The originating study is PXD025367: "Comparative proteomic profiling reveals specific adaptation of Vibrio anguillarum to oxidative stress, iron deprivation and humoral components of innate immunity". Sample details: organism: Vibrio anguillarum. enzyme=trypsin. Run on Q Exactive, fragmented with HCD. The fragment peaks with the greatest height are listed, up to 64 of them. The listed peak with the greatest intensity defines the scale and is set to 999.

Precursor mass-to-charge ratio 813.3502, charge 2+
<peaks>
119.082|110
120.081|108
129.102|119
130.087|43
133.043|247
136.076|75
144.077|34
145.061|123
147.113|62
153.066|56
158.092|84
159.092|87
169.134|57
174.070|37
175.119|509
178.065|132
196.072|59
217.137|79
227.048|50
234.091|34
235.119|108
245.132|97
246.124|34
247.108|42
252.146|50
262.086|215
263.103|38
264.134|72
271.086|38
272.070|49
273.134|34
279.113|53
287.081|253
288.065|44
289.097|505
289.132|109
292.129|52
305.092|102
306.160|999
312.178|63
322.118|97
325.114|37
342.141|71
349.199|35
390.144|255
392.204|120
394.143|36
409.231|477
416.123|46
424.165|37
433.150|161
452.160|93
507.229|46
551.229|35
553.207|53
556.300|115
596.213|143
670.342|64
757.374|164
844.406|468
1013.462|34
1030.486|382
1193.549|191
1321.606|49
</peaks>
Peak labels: y1 (175.119), y2 (312.178), y3 (409.231), y4 (556.300), y5 (670.342), y6 (757.374), y7 (844.406), y8 (1030.486), y9 (1193.549), y10 (1321.606), b1 (145.061), b2 (305.092), b3 (433.150), b4 (596.213), y1-NH3 (158.092), y3-NH3 (392.204), y8-NH3 (1013.462), y8-NH3++ (507.229), b2-H2O (287.081), b3-NH3 (416.123), internal PH (235.119), internal QY-CO (264.134), internal C(+57.02)Q (289.097), internal QY (292.129), internal C(+57.02)QY (452.160), imm(F) (120.081), imm(C(cam)) (133.043), imm(Y) (136.076), imm(W) (159.092)
Interpretation: (+43.01)-TC(+57.02)QYWSSNFPHR
Match confidence: probable
Modified residues: carbamylation on the N-terminus and carbamidomethylation on C2
Calculated mass: 1624.6841 Da
Error: +1.1 ppm
Intensity explained: 60%
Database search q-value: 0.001
Residues whose order the peaks leave open: none